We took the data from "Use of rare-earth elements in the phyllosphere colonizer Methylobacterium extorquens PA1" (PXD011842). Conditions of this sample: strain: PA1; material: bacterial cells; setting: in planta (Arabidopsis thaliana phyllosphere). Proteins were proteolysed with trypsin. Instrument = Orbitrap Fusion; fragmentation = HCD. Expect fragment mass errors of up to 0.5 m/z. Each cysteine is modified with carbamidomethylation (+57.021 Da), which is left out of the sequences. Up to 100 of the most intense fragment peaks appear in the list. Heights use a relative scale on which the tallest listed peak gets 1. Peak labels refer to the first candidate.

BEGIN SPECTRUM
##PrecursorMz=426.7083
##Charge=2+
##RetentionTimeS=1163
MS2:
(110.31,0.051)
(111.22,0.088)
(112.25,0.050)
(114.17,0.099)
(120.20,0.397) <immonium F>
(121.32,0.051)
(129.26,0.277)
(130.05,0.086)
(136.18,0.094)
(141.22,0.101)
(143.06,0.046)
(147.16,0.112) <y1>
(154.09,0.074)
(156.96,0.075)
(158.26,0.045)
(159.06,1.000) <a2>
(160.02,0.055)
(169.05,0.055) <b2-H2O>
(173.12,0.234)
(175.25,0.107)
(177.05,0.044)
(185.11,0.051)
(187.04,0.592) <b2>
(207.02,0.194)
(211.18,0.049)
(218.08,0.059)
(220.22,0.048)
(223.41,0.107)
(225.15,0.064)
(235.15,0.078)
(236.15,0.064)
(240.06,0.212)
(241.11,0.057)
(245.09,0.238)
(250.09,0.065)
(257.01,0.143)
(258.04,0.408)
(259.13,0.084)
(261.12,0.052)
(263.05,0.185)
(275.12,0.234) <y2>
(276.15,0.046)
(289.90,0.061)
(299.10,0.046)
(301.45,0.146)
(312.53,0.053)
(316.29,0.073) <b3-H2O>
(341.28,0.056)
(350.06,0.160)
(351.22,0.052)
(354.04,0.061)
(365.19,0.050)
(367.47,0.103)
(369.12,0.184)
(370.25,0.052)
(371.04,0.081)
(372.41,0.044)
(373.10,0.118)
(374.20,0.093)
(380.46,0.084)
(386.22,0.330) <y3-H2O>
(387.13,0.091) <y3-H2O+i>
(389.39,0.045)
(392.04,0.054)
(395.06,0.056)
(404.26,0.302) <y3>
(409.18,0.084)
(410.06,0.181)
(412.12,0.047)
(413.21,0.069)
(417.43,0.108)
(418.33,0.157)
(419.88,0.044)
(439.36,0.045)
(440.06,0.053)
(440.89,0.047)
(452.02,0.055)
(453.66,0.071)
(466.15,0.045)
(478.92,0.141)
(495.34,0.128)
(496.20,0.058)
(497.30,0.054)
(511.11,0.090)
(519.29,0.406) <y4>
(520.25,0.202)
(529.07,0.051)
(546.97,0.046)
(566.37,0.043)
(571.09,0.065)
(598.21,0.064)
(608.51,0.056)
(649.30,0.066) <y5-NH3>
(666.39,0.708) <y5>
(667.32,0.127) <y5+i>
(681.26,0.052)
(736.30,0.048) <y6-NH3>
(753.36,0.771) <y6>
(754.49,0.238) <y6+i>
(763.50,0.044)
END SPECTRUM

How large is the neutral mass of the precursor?
It comes to 851.402 Da, via (m/z − 1.00728) × 2.

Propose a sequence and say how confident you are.
VSFDEQK, 99%

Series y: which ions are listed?
y1, y2, y3, y4, y5 and y6.

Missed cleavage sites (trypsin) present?
None.